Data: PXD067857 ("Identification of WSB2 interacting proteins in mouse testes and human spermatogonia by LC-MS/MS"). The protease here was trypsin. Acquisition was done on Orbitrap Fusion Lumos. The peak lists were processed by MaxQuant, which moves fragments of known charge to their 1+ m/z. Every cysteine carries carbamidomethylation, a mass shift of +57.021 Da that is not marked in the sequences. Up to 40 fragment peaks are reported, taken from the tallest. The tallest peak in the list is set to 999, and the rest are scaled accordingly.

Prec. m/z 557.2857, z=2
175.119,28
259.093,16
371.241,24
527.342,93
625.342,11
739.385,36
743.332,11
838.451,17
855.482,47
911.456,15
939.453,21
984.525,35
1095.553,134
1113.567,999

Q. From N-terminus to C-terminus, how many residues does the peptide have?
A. 9 residues long.

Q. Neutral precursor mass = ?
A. 1112.557 Da, i.e. (m/z − 1.00728) × 2.

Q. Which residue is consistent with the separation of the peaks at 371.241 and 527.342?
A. The match is arginine (R): gap 156.101, residue mass 156.101.

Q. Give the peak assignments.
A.
mz,ion
175.119,y1 +R
371.241,y3 +PV
527.342,y4 +R
855.482,y7 +VND
984.525,y8 +E
259.093,b2 +EE
743.332,b6
939.453,b8 +PV
625.342,y5-NH3
739.385,y6-NH3
838.451,y7-NH3
911.456,a8
1113.567,p

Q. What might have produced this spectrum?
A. EEVNDRPVR
Posterior probability: 99%

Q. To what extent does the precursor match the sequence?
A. With a calculated m/z of 557.2860, the error comes to -0.5 ppm.